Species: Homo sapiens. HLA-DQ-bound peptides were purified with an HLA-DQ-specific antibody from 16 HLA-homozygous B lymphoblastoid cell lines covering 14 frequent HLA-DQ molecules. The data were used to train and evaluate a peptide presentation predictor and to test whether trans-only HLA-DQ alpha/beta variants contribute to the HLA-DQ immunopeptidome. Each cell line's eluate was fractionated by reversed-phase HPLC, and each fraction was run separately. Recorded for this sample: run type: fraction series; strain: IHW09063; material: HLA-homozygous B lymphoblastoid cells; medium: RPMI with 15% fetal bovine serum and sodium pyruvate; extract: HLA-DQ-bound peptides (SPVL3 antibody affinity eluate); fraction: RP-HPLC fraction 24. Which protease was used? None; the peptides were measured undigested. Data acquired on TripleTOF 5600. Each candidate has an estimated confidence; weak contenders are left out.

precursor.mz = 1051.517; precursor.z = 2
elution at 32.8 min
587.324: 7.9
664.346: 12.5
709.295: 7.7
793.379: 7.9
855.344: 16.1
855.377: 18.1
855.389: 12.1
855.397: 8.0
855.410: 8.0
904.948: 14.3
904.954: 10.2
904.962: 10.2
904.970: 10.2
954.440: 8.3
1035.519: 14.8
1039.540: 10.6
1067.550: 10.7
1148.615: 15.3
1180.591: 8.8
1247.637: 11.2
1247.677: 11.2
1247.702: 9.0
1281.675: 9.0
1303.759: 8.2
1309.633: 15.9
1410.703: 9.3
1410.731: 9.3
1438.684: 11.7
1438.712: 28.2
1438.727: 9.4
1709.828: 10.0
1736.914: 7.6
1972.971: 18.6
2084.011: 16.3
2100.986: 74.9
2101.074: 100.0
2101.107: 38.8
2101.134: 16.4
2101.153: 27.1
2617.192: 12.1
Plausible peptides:
1. (-17.03)-QSRENQEVILEEVRDFQ - 90%
Matched intensity: 27%
Bonds covered: 7 of 16
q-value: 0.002
Protein: Sortilin-related receptor (SORL1, Q92673)
Position in protein: 285-301
Species: Homo sapiens
Precursor neutral mass: 2101.019 Da
Stretches of unproven order: Q1-E7, V13-D15, F16-Q17
Matched peaks: 664.35 y5, 709.30 b6-NH3, 793.38 y6, 855.34 b7, 904.95 b15(2+), 954.44 b8, 1035.52 y8, 1067.55 b9, 1148.62 y9, 1180.59 b10, 1247.68 y10, 1309.63 b11, 1410.70 a12, 1438.68 b12, 1972.97 y16-H2O